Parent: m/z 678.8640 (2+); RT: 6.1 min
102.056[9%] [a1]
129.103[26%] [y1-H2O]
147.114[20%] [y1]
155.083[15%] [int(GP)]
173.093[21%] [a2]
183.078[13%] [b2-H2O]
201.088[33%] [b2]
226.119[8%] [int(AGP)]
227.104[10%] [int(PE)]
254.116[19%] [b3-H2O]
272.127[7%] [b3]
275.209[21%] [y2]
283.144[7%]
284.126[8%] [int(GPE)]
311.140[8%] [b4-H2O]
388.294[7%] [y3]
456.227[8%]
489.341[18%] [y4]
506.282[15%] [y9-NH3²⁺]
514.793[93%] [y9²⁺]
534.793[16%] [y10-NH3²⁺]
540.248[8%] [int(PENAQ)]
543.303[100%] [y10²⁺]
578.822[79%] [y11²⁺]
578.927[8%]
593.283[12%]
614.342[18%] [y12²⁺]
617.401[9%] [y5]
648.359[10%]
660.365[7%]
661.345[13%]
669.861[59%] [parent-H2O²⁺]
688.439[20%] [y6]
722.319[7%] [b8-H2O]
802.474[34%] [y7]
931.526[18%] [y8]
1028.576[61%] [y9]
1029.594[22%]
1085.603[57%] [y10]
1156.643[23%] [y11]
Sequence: EAAGPENAQTLKK [99%]
Formula: C57H97N17O21
Calculated mass: 1355.7045 Da
Precursor error: +6.6 ppm
From protein: endopeptidase La (DEACI_0412, A0A8S0WL26)
Precursor neutral mass: 1355.713 Da

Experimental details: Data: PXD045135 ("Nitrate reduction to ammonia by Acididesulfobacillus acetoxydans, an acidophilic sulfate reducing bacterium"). The sample was prepared from Acididesulfobacillus acetoxydans. Sample details: strain: DSM 29876; material: cells; medium: anoxic basal medium with glycerol and yeast extract; time: mid-exponential phase; treatment: nitrate as electron acceptor (20 mM nitrate). Digestion: trypsin. MS2 spectra: HCD, acquired on Orbitrap Exploris 480.